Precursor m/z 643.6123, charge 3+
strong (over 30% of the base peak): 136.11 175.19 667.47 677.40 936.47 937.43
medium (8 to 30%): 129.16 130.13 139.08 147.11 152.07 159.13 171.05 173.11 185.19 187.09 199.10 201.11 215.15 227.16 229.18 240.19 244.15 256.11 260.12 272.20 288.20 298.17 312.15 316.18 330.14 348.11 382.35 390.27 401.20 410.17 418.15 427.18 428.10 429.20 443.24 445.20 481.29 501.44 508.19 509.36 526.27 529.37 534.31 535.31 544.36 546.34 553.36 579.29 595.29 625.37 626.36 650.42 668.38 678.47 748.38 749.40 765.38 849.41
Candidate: SVS(+79.97)PTVNPMSTAMQNER
P(correct): 80%
Next best: SVSPT(+79.97)VNPMSTAMQNER 10%
The fragments leave the site open.
Protein: Bone morphogenetic protein receptor type-2 (Bmpr2, O35607)
Observed mass: 1927.815 Da
Peak identities (best match):
936.47 y8
667.47 b7-H3PO4
937.43 y8 isotope
677.40 y5
175.19 y1
748.38 y6
849.41 y7
765.38 b7
159.13 a2
187.09 b2
546.34 y4
668.38 b7-H3PO4 isotope
678.47 y5 isotope
553.36 b6-H3PO4
534.31 y9++ or b5-H2O
749.40 y6 isotope
401.20 y3-NH3
418.15 y3

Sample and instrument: Sample organism: Mus musculus. Instrument: Orbitrap Fusion Lumos. The fragment scans are low resolution (about ±0.5 m/z).